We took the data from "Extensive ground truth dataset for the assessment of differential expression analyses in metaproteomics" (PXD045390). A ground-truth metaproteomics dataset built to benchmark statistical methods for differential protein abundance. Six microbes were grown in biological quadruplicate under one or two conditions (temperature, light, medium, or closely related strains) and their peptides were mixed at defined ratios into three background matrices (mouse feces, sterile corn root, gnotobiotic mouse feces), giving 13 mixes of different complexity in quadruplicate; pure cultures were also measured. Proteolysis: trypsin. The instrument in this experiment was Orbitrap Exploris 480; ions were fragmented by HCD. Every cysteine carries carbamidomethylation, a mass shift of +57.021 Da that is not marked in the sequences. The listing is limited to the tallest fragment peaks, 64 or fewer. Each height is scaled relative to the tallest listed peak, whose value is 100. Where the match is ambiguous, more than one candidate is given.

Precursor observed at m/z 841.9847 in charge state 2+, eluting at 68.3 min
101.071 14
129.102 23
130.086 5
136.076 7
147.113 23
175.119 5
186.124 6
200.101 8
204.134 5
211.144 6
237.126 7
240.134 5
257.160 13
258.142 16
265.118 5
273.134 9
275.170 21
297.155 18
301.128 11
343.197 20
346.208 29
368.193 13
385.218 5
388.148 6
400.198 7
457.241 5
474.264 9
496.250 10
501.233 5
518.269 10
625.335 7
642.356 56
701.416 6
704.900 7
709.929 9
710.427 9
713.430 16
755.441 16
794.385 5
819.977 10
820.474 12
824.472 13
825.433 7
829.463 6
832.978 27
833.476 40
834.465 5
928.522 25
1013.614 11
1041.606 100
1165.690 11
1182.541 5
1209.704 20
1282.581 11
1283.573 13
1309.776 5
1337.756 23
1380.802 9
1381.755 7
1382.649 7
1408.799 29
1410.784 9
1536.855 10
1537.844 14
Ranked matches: {"YTPRPTLVLPAQAQK": "near certain, 99%"}
Formula: C77H127N21O21 | Mass error: +2.0 ppm | Explained intensity: 75%
Identified fragments: [(1041.606, "b9"), (642.356, "y6"), (833.476, "precursor-NH3++"), (346.208, "y3"), (1408.799, "b13"), (832.978, "precursor-H2O++"), (928.522, "b8"), (1337.756, "b12"), (147.113, "y1"), (129.102, "y1-H2O"), (275.170, "y2"), (1209.704, "b11"), (297.155, "int(PAQ)"), (258.142, "y2-NH3"), (755.441, "y7"), (101.071, "imm Q"), (257.160, "y2-H2O"), (368.193, "int(PAQA)"), (1165.690, "y11"), (1013.614, "a9"), (518.269, "b4"), (496.250, "int(PAQAQ)"), (1536.855, "b14"), (474.264, "y4"), (710.427, "y13++ iso1"), (709.929, "y13++"), (1380.802, "a13"), (200.101, "int(AQ)"), (704.900, "b13++"), (625.335, "y6-NH3"), (136.076, "imm Y"), (237.126, "a2"), (829.463, "b7"), (701.416, "y13-NH3++"), (211.144, "int(LP)"), (130.086, "y1-NH3"), (265.118, "b2"), (457.241, "y4-NH3")]